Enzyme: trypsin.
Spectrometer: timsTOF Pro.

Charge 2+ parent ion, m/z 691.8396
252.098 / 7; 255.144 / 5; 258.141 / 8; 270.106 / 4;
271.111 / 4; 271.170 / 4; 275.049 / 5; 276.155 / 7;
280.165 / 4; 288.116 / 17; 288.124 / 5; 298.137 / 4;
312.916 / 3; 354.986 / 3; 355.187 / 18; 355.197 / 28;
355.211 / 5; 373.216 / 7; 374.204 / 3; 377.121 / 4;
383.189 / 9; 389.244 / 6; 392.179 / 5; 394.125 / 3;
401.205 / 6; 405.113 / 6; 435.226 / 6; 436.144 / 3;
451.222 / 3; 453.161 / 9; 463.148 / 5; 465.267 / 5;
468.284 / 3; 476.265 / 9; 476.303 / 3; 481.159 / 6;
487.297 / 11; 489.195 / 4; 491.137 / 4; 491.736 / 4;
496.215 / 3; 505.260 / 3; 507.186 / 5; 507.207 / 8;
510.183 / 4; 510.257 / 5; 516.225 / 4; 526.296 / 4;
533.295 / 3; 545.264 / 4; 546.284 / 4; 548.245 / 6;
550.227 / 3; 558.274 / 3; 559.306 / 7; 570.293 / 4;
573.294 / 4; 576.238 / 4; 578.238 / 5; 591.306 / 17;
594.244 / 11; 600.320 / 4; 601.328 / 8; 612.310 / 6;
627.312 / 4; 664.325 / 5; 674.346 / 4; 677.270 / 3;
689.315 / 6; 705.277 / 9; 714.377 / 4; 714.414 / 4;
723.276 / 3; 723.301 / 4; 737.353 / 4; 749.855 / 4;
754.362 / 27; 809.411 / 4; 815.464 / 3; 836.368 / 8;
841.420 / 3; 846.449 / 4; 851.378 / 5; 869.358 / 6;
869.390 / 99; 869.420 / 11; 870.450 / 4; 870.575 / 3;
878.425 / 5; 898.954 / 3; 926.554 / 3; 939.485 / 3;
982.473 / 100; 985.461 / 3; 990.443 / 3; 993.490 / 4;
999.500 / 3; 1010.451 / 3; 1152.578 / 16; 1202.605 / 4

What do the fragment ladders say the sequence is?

In neutral form, the 2+ precursor at m/z 691.8396 has a mass of 1381.665 Da.

y ions: C-terminus first, starting mass water plus a proton (19.018):
y2 276.155: +257.137 = a gap that may be E + K, or R + T (this step gives no order)
y3 389.244: +113.089 = L/I
y4 476.265: +87.021 = S
y5 591.306: +115.041 = D
y6 754.362: +163.056 = Y
y7 869.390: +115.028 = D
y8 982.473: +113.083 = L/I
y10 1152.578: +170.105 = a gap that may be A + V, or G + L/I (this step gives no order)
The last y ion falls 230.09 short of MH+, which corresponds to a gap that may be E + T, or M + V (this step gives no order)

Starting from a proton (1.007), the b series reads from the N-terminus:
b(n) 288.116: +287.109 = a gap that may be T + W (this step gives no order)
b(n) 401.205: +113.089 = L/I

The complement of y 1152.578 lies 57.01 from b 288.116: G

Partial sequence: {230.09}GLLDYDSL{257.137}. Mass does not tell L from I, so L stands for either.

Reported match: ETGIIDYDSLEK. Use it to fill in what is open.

- ET: calculated 230.090, observed 230.09
- EK: calculated 257.138, observed 257.137
Its calculated mass is 1381.661 Da, and the precursor gives 1381.665.

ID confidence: 99%
Peak identities:
m/z 258.141: y2-H2O
m/z 270.106: b3-H2O
m/z 276.155: y2
m/z 288.116: b3
m/z 383.189: b4-H2O
m/z 389.244: y3
m/z 392.179: int(IDY)
m/z 394.125: int(DYD)
m/z 401.205: b4
m/z 476.265: y4
m/z 481.159: int(DYDS)
m/z 491.736: y8++
m/z 507.207: int(IDYD)
m/z 573.294: y5-H2O
m/z 591.306: y5
m/z 627.312: y11++
m/z 754.362: y6
m/z 851.378: y7-H2O
m/z 869.390: y7
m/z 982.473: y8
m/z 1152.578: y10